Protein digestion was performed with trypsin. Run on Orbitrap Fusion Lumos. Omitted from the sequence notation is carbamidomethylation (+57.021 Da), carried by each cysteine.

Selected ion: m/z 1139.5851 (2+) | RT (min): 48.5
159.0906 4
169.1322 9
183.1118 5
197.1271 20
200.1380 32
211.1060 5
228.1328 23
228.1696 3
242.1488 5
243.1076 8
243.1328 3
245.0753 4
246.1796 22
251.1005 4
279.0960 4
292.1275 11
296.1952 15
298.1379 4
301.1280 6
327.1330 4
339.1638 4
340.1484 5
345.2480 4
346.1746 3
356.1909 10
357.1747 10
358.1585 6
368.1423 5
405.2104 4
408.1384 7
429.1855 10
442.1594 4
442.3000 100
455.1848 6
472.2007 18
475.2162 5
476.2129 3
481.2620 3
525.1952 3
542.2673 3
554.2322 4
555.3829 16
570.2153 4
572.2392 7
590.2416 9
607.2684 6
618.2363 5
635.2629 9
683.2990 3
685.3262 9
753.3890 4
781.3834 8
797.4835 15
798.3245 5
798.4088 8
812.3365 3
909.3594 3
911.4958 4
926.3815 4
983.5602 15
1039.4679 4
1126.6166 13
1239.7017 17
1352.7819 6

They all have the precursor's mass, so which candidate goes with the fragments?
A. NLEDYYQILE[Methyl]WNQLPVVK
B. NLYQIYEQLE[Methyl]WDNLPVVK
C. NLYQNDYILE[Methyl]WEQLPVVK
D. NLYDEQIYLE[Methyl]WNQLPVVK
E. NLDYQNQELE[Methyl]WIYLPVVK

(A)
Matched ions (b and y): 16 for A, 5 for B, 5 for C, 11 for D and 5 for E.

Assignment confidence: probable, 90%
Ions assigned: 159.0906 = imm W, 169.1322 = int. PV-CO, 197.1271 = int. PV, 200.1380 = a2, 211.1060 = b2-NH3, 228.1328 = b2, 228.1696 = y2-H2O, 242.1488 = int. QI, 243.1076 = int. NQ, 243.1328 = int. LE, 245.0753 = int. ED, 246.1796 = y2, 251.1005 = int. DY-CO, 279.0960 = int. DY, 292.1275 = int. YQ, 296.1952 = int. PVV, 301.1280 = int. WN, 327.1330 = int. YY, 339.1638 = b3-H2O, 340.1484 = b3-NH3, 345.2480 = y3, 356.1909 = int. NQL, 357.1747 = b3, 358.1585 = int. LED, 405.2104 = int. YQI, 408.1384 = int. EDY, 429.1855 = int. WNQ, 442.1594 = int. DYY, 442.3000 = y4, 472.2007 = b4, 542.2673 = int. WNQL, 555.3829 = y5, 570.2153 = int. DYYQ, 572.2392 = int. E[Methyl]WNQ, 607.2684 = a5, 618.2363 = b5-NH3, 635.2629 = b5, 797.4835 = y7, 798.3245 = b6, 909.3594 = b7-NH3, 926.3815 = b7, 983.5602 = y8, 1039.4679 = b8, 1126.6166 = y9, 1239.7017 = y10, 1352.7819 = y11